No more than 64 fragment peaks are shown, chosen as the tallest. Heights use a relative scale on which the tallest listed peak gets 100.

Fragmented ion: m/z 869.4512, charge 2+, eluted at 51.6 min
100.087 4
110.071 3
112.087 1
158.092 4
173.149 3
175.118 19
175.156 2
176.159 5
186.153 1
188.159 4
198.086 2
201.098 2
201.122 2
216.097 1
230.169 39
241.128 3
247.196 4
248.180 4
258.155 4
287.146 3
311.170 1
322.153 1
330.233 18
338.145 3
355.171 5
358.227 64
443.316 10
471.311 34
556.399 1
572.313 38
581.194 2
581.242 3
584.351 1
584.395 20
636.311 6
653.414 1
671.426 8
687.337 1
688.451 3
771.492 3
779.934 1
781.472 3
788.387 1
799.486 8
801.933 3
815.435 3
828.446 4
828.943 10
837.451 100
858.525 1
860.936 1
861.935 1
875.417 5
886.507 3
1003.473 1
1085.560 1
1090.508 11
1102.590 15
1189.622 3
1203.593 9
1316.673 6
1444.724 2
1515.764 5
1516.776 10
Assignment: (+229.16)-QILSQSTDSLNM(+15.99)R
Assignment confidence: very strong, 99%
Elemental formula: C68[13C]4H125N20[15N]O26S | Error: -3.0 ppm | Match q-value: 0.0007 | Observed mass: 1736.888 Da
Interpreted peaks: 112.087 [immonium R-NH3], 158.092 [y1-NH3], 175.118 [y1], 198.086 [int(SQ-H2O)], 201.122 [int(LS)], 216.097 [int(SQ)], 230.169 [whole tag], 258.155 [y2-CH4SO], 322.153 [y2], 330.233 [a1], 358.227 [b1], 443.316 [a2], 471.311 [b2], 556.399 [a3], 572.313 [y5-CH4SO], 584.395 [b3], 636.311 [y5], 653.414 [b4-H2O], 671.426 [b4], 687.337 [y6-CH4SO], 771.492 [a5], 781.472 [b5-H2O], 788.387 [y7-CH4SO], 799.486 [b5], 837.451 [prec-CH4SO++], 860.936 [prec-NH3++], 875.417 [y8-CH4SO], 1003.473 [y9-CH4SO], 1085.560 [b8-NH3], 1090.508 [y10-CH4SO], 1102.590 [b8], 1189.622 [b9], 1203.593 [y11-CH4SO], 1316.673 [y12-CH4SO]

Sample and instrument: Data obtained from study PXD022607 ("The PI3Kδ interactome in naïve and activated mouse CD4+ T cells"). Taxon: Mus musculus. Digestion of the proteins employed trypsin. Precursors were fragmented using HCD; instrument: Q Exactive Plus.